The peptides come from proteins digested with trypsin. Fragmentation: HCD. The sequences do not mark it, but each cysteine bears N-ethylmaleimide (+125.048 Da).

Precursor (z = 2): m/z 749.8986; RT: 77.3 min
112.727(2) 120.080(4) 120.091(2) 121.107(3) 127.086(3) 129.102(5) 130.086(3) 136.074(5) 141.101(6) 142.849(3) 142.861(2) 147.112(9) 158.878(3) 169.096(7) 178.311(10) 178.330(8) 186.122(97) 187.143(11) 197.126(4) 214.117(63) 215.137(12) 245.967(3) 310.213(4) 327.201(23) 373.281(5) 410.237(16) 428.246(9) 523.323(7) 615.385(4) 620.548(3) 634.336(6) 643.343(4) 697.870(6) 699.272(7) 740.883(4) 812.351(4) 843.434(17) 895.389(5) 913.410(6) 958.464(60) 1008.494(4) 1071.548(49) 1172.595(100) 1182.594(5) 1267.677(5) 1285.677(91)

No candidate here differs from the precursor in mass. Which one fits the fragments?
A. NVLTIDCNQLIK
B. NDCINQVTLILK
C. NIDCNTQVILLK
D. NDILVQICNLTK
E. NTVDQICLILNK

The answer is A. For the b and y ions, the match counts are 12 for A, 2 for B, 2 for C, 1 for D and 1 for E.

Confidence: 99%
What each peak is:
147.112	y1
373.281	y3
615.385	y5
843.434	y6
958.464	y7
1071.548	y8
1172.595	y9
1285.677	y10
643.343	y10++
214.117	b2
327.201	b3
428.246	b4
129.102	y1-H2O
130.086	y1-NH3
1267.677	y10-H2O
634.336	y10-H2O++
410.237	b4-H2O
523.323	b5-H2O
186.122	a2
740.883	precursor-H2O++
187.143	internal LT-CO
197.126	internal LT-H2O
215.137	internal LT